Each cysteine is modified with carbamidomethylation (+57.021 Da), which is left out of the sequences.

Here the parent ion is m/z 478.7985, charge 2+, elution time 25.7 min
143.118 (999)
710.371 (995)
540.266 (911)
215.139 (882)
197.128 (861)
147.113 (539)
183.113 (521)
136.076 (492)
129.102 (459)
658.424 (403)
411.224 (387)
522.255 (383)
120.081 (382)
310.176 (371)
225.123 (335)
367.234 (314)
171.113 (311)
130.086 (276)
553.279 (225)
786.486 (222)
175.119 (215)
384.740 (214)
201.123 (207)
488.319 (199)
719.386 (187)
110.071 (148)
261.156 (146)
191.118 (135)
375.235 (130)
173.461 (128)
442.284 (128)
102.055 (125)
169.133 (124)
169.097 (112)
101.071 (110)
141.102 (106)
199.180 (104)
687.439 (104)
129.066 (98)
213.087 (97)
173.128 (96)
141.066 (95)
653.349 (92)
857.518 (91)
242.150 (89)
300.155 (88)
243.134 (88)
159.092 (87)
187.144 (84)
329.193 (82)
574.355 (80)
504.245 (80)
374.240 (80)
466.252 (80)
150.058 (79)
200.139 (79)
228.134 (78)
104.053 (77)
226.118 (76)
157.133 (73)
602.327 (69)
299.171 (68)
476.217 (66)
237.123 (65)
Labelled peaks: Imm-Q (101.071); a2 (143.118); b2 (171.113); y1 (175.119); b3 (299.171); y3 (375.235); y7-H2O^2 (384.740); y4 (488.319); y6 (658.424); y7 (786.486); y8 (857.518)
What it could be:
* VAQGILTVR: 0.99
Theoretical neutral mass: 955.5815 Da | Mass error: +1.0 ppm | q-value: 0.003 | Cleavage: one end was not made by the enzyme

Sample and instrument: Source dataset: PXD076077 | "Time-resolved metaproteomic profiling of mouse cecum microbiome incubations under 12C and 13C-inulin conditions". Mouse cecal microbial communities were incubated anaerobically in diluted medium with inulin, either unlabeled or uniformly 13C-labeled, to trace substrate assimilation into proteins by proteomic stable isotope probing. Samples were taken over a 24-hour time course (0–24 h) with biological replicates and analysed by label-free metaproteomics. The proteins underwent trypsin digestion. Spectra were acquired by HCD fragmentation; the instrument was Orbitrap Fusion.